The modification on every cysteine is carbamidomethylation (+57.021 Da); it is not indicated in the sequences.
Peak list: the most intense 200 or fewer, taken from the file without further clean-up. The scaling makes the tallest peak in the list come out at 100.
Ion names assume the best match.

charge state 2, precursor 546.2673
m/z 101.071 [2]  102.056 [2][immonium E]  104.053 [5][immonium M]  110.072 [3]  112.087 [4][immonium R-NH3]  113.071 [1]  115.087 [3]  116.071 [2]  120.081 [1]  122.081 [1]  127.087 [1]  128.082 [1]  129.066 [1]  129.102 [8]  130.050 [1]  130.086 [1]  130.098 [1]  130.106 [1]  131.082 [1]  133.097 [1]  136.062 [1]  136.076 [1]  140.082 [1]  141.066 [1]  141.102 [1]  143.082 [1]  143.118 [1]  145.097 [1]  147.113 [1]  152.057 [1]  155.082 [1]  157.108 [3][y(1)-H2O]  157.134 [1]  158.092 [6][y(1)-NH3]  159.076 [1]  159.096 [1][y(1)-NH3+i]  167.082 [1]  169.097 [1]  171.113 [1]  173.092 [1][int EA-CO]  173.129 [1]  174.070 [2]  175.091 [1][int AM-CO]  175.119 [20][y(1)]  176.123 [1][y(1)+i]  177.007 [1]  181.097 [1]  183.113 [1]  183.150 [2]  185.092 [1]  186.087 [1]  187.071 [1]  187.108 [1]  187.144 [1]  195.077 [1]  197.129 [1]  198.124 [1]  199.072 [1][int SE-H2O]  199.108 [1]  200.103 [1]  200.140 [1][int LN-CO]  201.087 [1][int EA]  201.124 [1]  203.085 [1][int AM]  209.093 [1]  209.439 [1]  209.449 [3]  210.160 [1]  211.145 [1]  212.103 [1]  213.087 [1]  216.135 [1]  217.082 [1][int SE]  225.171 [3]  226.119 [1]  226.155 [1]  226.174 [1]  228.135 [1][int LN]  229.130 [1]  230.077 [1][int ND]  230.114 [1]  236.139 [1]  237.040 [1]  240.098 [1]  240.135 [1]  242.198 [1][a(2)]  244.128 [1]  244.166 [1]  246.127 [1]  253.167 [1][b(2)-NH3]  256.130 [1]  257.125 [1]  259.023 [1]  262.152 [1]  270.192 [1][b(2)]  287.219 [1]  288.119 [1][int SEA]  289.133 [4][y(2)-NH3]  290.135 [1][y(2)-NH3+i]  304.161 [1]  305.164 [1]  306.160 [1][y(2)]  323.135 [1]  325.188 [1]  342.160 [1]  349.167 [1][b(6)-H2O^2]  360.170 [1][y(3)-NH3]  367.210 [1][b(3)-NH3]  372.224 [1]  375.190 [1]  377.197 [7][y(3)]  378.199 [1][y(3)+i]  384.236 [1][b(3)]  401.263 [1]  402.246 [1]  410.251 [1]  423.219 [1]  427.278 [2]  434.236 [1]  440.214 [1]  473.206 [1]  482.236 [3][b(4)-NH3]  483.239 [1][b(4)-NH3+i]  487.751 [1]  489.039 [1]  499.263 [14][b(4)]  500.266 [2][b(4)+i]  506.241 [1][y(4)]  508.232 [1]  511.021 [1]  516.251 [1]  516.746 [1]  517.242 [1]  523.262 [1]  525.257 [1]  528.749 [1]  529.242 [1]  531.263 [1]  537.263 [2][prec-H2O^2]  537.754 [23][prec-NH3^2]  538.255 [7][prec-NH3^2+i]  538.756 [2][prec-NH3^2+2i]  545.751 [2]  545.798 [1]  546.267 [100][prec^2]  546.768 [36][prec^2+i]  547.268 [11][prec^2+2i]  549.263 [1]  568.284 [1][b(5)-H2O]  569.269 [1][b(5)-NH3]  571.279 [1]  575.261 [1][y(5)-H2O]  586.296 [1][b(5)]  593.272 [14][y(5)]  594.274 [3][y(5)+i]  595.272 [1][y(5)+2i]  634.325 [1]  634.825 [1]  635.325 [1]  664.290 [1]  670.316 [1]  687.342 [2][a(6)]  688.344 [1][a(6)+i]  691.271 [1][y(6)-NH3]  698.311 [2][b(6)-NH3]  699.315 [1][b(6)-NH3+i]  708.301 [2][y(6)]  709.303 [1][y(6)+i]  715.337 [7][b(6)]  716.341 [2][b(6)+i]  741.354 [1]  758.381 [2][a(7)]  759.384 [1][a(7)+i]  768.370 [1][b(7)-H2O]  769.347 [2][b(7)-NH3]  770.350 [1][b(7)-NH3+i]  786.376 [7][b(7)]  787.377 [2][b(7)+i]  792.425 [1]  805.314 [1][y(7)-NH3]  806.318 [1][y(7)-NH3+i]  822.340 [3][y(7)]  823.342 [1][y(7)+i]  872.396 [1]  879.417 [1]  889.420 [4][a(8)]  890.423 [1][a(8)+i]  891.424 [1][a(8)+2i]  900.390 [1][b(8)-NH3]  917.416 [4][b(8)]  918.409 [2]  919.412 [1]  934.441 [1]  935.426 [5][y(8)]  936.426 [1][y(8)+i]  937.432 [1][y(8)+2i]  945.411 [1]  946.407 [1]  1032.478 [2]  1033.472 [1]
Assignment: RLNDSEAMR
Confidence: 99%
Modified residues: none; Chemical formula: C42H74N16O16S; Explained intensity: 78%; Protein's organism: Macrostomum lignano; Neutral mass: 1090.520 Da; Stretches of unproven order: none

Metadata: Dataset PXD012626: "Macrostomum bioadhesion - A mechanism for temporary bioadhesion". The sample is from Macrostomum lignano. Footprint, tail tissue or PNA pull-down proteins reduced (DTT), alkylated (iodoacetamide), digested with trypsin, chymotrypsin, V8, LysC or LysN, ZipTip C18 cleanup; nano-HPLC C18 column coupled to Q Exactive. Experimental condition: strain: DV1. Digestion was done with trypsin. The instrument in this experiment was Q Exactive; ions were fragmented by HCD.